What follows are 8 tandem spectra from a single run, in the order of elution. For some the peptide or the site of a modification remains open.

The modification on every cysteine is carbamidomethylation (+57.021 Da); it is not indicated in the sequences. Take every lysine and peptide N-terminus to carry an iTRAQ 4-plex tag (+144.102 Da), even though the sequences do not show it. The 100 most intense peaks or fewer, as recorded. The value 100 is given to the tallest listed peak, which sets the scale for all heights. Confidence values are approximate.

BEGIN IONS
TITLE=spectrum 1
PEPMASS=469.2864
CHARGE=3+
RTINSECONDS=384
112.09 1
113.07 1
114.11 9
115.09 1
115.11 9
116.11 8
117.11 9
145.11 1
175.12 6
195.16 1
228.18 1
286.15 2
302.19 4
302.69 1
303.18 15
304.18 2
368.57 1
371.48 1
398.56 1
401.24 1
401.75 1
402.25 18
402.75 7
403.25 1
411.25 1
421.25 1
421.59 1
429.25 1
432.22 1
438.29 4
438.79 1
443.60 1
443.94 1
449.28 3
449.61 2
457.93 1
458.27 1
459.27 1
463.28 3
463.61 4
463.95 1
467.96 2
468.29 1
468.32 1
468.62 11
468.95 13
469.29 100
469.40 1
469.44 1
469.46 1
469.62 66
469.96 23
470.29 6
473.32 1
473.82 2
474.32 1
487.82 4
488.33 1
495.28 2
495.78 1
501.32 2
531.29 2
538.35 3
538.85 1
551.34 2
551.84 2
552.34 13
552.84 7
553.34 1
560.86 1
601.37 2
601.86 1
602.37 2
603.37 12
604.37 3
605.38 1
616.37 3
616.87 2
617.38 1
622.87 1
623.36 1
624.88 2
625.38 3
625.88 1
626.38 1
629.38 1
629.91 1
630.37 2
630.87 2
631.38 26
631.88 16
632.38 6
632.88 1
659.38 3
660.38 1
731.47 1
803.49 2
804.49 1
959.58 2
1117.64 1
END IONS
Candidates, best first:
#1 KADKVEQR (confidence 99%)
Chemical formula: C52[13C]9H108N17[15N]3O17
From protein: T-complex protein 1 subunit eta (CCT7, Q99832)
Identified fragments: y1 (175.12), y2 (303.18), y3 (432.22), y4 (531.29), y5 (803.49), y5++ (402.25), y7++ (495.28), b3 (603.37), b3++ (302.19), b4++ (438.29), b5++ (487.82), b6++ (552.34), b7++ (616.37), y2-NH3 (286.15), parent-H2O+++ (463.28), parent-NH3+++ (463.61), parent+++ (469.29), int ADK (459.27), int KVE (501.32), R-NH3 immonium (112.09), cleaved tag (145.11), reporter (114.11), reporter (115.11), reporter (116.11), reporter (117.11), b3++ 13C (302.69), y2 13C (304.18), y5++ 13C (402.75), y5++ 13C2 (403.25), b4++ 13C (438.79), parent-NH3+++ 13C (463.95), b5++ 13C (488.33), y7++ 13C (495.78), b6++ 13C (552.84), b6++ 13C2 (553.34), b3 13C (604.37), b3 13C2 (605.38), b7++ 13C (616.87), b7++ 13C2 (617.38), y5 13C (804.49)

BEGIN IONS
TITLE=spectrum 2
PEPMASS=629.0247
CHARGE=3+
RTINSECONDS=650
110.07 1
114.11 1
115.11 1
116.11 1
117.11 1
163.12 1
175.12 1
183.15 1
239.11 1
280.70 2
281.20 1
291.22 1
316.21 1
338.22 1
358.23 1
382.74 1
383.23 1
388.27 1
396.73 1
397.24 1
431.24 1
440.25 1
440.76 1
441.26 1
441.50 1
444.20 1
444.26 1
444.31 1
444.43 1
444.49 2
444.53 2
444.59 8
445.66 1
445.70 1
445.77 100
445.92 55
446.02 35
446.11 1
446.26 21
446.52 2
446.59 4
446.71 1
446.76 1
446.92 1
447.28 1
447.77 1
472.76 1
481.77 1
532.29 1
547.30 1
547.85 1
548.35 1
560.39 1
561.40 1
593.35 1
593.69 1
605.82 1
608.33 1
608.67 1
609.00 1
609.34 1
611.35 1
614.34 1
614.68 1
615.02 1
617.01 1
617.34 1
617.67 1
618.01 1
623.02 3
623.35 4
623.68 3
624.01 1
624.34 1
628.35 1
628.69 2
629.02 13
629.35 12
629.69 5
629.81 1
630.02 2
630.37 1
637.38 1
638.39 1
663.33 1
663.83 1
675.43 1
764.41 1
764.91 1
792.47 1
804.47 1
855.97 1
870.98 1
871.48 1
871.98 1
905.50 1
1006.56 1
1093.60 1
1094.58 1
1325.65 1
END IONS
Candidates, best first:
#1 GRPISHSTTEDLKR (confidence 60%)
Identified fragments: y1 (175.12), y3 (560.39), y3++ (280.70), y4 (675.43), y4++ (338.22), y5 (804.47), y6 (905.50), y7 (1006.56), y8 (1093.60), y8++ (547.30), y12++ (764.41), b2 (358.23), b6 (792.47), b6++ (396.73), b7++ (440.25), b10++ (605.82), b11 (1325.65), b11++ (663.33), b13++ (855.97), y6-H2O++ (444.26), b5-H2O (637.38), b7-H2O++ (431.24), b8-H2O++ (481.77), b9-H2O++ (532.29), parent-H2O+++ (623.02), parent-NH3+++ (623.35), parent+++ (629.02), H immonium (110.07), reporter (114.11), reporter (115.11), reporter (116.11), reporter (117.11), y3++ 13C (281.20), y3 13C (561.40), parent-NH3+++ 13C (623.68), parent-NH3+++ 13C2 (624.01), parent-NH3+++ 13C3 (624.34), parent+++ 13C (629.35), parent+++ 13C2 (629.69), parent+++ 13C3 (630.02), b5-H2O 13C (638.39), b11++ 13C (663.83), y12++ 13C (764.91)

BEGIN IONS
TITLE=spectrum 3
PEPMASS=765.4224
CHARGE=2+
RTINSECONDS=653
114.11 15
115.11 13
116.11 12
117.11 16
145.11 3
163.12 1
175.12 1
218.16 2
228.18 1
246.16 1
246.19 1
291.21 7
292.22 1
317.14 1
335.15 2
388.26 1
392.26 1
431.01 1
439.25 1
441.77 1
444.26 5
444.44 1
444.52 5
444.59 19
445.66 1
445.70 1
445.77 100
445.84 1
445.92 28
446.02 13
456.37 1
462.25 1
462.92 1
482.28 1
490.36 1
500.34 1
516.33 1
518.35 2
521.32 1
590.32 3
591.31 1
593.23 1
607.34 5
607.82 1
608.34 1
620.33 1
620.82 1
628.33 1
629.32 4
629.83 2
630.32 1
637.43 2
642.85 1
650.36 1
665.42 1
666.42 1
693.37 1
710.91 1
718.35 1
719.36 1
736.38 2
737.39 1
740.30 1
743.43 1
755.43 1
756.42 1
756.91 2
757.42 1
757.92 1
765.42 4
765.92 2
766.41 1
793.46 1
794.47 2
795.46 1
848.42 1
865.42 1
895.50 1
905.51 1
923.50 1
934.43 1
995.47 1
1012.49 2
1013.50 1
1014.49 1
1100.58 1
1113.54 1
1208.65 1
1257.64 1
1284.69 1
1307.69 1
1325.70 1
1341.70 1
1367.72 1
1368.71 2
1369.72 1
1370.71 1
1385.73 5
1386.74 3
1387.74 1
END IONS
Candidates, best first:
#1 TKFEECRK (confidence 90%)
Chemical formula: C58[13C]9H112N17[15N]3O18S
From protein: Ran-specific GTPase-activating protein (RANBP1, P43487)
Identified fragments: y1 (291.21), y3 (607.34), y4 (736.38), y5 (865.42), y6 (1012.49), y7 (1284.69), y7++ (642.85), b1 (246.16), b2 (518.35), b3 (665.42), b4 (794.47), b5 (923.50), b5++ (462.25), b7++ (620.33), y3-NH3 (590.32), y4-NH3 (719.36), y6-NH3 (995.47), b2-H2O (500.34), a1 (218.16), a2 (490.36), a3 (637.43), parent-H2O++ (756.42), parent-NH3++ (756.91), parent++ (765.42), cleaved tag (145.11), reporter (114.11), reporter (115.11), reporter (116.11), reporter (117.11), y1 13C (292.22), y3 13C (608.34), b3 13C (666.42), y4 13C (737.39), parent-NH3++ 13C (757.42), parent-NH3++ 13C2 (757.92), parent++ 13C (765.92), b4 13C (795.46), y6 13C (1013.50), y6 13C2 (1014.49)

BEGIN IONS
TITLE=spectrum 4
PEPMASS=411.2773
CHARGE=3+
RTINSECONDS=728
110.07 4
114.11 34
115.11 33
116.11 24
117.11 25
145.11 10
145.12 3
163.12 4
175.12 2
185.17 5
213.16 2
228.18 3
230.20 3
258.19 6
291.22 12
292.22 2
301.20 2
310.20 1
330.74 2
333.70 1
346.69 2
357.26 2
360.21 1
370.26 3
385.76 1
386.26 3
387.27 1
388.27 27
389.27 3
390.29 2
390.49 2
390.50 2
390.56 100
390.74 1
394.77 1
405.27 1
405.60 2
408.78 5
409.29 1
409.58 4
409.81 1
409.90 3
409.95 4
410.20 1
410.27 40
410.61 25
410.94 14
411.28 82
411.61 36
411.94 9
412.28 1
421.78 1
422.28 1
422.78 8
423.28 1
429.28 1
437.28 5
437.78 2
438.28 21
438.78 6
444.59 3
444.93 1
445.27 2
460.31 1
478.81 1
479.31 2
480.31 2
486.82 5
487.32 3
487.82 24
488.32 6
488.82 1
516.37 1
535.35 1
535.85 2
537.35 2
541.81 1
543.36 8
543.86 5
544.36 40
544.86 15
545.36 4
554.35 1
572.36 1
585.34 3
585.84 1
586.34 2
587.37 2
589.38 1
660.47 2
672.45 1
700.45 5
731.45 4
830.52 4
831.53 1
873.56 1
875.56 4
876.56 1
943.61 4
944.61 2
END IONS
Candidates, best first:
#1 LVSQKPK (confidence 99%)
Chemical formula: C48[13C]9H102N13[15N]3O13
From protein: Glucosidase 2 subunit beta (PRKCSH, P14314)
Identified fragments: y1 (291.22), y2 (388.27), y3 (660.47), y3++ (330.74), y4++ (394.77), y5 (875.56), y5++ (438.28), y6++ (487.82), b1 (258.19), b2 (357.26), b4 (572.36), b5++ (422.78), y2-H2O (370.26), y5-H2O++ (429.28), y6-H2O++ (478.81), y6-NH3++ (479.31), b4-H2O (554.35), a1 (230.20), a4 (544.36), parent-H2O+++ (405.27), parent-NH3+++ (405.60), parent+++ (411.28), int VSQK (587.37), reporter (114.11), reporter (115.11), reporter (116.11), reporter (117.11), y1 13C (292.22), y2 13C (389.27), parent+++ 13C (411.61), parent+++ 13C2 (411.94), parent+++ 13C3 (412.28), b5++ 13C (423.28), y5++ 13C (438.78), y6++ 13C (488.32), y6++ 13C2 (488.82), a4 13C (545.36), y5 13C (876.56)

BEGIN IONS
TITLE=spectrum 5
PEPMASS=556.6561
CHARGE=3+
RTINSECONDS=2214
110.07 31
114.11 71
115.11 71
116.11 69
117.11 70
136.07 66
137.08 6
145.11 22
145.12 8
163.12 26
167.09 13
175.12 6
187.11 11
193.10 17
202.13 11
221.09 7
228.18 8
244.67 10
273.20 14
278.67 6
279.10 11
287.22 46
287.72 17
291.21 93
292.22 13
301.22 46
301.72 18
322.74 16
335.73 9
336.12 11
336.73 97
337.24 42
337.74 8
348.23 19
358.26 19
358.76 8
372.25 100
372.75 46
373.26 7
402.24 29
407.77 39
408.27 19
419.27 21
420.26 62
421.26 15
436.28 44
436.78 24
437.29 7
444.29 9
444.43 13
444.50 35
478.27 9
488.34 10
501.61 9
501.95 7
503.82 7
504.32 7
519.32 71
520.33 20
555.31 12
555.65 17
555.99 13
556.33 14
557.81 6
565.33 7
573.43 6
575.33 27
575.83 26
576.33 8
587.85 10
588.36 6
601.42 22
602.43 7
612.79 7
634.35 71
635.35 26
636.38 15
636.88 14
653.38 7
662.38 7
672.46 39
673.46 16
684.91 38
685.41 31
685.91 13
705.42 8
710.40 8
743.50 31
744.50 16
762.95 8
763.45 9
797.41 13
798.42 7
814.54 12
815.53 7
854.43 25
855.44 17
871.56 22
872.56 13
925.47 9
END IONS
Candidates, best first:
#1 KALAAAGYDVEK (confidence 90%)
Chemical formula: C67[13C]9H126N17[15N]3O21
Identified fragments: y1 (291.21), y2 (420.26), y3 (519.32), y4 (634.35), y5 (797.41), y6 (854.43), y7 (925.47), b2 (488.34), b2++ (244.67), b3 (601.42), b3++ (301.22), b4 (672.46), b4++ (336.73), b5 (743.50), b5++ (372.25), b6 (814.54), b6++ (407.77), b7 (871.56), b7++ (436.28), b9++ (575.33), y1-H2O (273.20), y2-H2O (402.24), a3 (573.43), int GY-CO (193.10), int GY (221.09), int YD (279.10), int GYD (336.12), Y immonium (136.07), reporter (114.11), reporter (115.11), reporter (116.11), reporter (117.11), Y immonium 13C (137.08), y1 13C (292.22), b3++ 13C (301.72), b4++ 13C (337.24), b4++ 13C2 (337.74), b5++ 13C (372.75), b5++ 13C2 (373.26), b6++ 13C (408.27), y2 13C (421.26), b7++ 13C (436.78), b7++ 13C2 (437.29), y3 13C (520.33), b9++ 13C (575.83), b9++ 13C2 (576.33), b3 13C (602.43), y4 13C (635.35), b4 13C (673.46), b5 13C (744.50), y5 13C (798.42), b6 13C (815.53), y6 13C (855.44), b7 13C (872.56)

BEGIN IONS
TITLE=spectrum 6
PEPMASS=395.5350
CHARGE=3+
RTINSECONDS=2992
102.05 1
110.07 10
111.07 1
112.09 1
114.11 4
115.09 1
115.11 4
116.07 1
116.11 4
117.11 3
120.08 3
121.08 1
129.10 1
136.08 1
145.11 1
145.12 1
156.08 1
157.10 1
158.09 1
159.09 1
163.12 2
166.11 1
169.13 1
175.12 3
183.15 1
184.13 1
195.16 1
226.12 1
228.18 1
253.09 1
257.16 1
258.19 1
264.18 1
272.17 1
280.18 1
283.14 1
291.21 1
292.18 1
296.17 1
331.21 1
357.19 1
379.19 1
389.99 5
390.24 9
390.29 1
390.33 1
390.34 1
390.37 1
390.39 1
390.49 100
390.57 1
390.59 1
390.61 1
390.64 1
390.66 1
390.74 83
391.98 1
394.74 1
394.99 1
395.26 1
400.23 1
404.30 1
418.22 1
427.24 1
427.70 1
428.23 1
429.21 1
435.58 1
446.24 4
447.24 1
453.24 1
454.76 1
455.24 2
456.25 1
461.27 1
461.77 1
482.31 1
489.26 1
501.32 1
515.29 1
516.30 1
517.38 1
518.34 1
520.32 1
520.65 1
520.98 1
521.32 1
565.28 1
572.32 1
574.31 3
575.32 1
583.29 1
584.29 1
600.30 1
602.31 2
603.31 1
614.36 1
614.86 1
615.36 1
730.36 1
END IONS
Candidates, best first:
#1 FYFHDGVR (confidence 90%)
Chemical formula: C54[13C]3H77N14[15N]O13
From protein: Importin-5 (IPO5, O00410)
Identified fragments: y1 (175.12), y3 (331.21), y4 (446.24), y5 (583.29), y6 (730.36), b1 (292.18), b2 (455.24), b3 (602.31), b5++ (427.70), y1-NH3 (158.09), y2-NH3 (257.16), y4-H2O (428.23), y4-NH3 (429.21), y5-H2O (565.28), y5-H2O++ (283.14), a1 (264.18), a2 (427.24), a3 (574.31), H immonium (110.07), R-NH3 immonium (112.09), F immonium (120.08), Y immonium (136.08), reporter (114.11), reporter (115.11), reporter (116.11), reporter (117.11), H immonium 13C (111.07), F immonium 13C (121.08), y4 13C (447.24), a3 13C (575.32), y5 13C (584.29), b3 13C (603.31)

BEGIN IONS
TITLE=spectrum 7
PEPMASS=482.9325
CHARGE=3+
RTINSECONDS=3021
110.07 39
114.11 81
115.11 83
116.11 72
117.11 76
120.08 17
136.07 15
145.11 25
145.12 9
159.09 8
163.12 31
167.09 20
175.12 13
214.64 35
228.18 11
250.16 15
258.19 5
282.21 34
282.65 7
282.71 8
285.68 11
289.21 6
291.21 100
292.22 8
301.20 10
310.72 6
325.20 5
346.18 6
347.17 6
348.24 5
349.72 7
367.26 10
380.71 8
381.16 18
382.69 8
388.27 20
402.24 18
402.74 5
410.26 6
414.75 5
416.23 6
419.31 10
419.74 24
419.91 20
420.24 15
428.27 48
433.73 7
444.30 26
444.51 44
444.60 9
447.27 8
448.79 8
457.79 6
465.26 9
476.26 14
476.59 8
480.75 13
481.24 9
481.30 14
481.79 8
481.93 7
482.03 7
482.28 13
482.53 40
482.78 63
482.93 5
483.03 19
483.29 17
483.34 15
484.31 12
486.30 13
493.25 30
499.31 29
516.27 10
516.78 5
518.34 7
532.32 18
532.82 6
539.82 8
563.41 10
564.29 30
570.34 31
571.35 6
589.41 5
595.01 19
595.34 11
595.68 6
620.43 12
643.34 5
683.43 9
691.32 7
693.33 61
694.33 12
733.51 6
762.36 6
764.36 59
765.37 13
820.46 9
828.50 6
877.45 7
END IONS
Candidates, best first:
#1 SNFAEALAAHK (confidence 99%)
Chemical formula: C59[13C]6H103N17[15N]2O18
From protein: Protein disulfide-isomerase (P4HB, P07237)
Identified fragments: y1 (291.21), y2 (428.27), y2++ (214.64), y3 (499.31), y3++ (250.16), y4 (570.34), y4++ (285.68), y5 (683.43), b2 (346.18), b3 (493.25), b4 (564.29), b5 (693.33), b6 (764.36), b7 (877.45), y2-H2O (410.26), y3-H2O (481.30), a3 (465.26), parent+++ (482.93), H immonium (110.07), F immonium (120.08), reporter (114.11), reporter (115.11), reporter (116.11), reporter (117.11), y1 13C (292.22), y4 13C (571.35), b5 13C (694.33), b6 13C (765.37)

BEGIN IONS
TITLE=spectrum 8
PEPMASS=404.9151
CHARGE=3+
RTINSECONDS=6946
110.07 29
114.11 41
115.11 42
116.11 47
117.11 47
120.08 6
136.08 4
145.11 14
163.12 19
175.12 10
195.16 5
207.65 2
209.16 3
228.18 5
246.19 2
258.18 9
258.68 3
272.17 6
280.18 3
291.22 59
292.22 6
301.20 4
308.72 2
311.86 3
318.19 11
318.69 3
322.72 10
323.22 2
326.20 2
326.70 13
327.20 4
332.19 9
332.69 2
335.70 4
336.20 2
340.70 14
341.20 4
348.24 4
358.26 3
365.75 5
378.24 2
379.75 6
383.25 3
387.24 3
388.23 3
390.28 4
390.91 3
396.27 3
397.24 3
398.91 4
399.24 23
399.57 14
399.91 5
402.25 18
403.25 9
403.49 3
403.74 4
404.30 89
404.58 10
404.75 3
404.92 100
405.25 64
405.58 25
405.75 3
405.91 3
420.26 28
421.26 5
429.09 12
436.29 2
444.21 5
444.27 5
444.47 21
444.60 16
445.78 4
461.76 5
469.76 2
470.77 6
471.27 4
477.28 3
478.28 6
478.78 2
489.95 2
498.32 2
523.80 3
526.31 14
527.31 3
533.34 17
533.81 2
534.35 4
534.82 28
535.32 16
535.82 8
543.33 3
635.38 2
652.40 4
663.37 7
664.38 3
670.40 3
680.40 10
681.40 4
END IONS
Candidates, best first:
#1 IREHLEK (confidence 80%)
#2 LREHIEK (confidence 15%)
Identified fragments under the best match: y1 (291.22), y2 (420.26), y3 (533.34), y4 (670.40), y4++ (335.70), y6++ (478.28), b2++ (207.65), b3 (543.33), b3++ (272.17), b4 (680.40), b4++ (340.70), b5++ (397.24), b6++ (461.76), y2-H2O (402.25), y6-NH3++ (469.76), b3-NH3 (526.31), b4-NH3 (663.37), b4-NH3++ (332.19), b5-H2O++ (388.23), a4 (652.40), parent-H2O+++ (398.91), parent-NH3+++ (399.24), parent+++ (404.92), H immonium (110.07), cleaved tag (145.11), reporter (114.11), reporter (115.11), reporter (116.11), reporter (117.11), y1 13C (292.22), b4++ 13C (341.20), parent-NH3+++ 13C (399.57), parent-NH3+++ 13C2 (399.91), y2-H2O 13C (403.25), parent+++ 13C (405.25), parent+++ 13C2 (405.58), parent+++ 13C3 (405.91), y2 13C (421.26), y6++ 13C (478.78), b3-NH3 13C (527.31), y3 13C (534.35), b4-NH3 13C (664.38), b4 13C (681.40)

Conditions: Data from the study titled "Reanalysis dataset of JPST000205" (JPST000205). Taxonomy: Homo sapiens. Experimental condition: strain: HCT116; material: cells; health: colorectal cancer; itraq mix: metastatic clone (116, 117) vs non-metastatic parent clone (114, 115). Digestion enzyme: trypsin. For these measurements the instrument was LTQ Orbitrap Velos.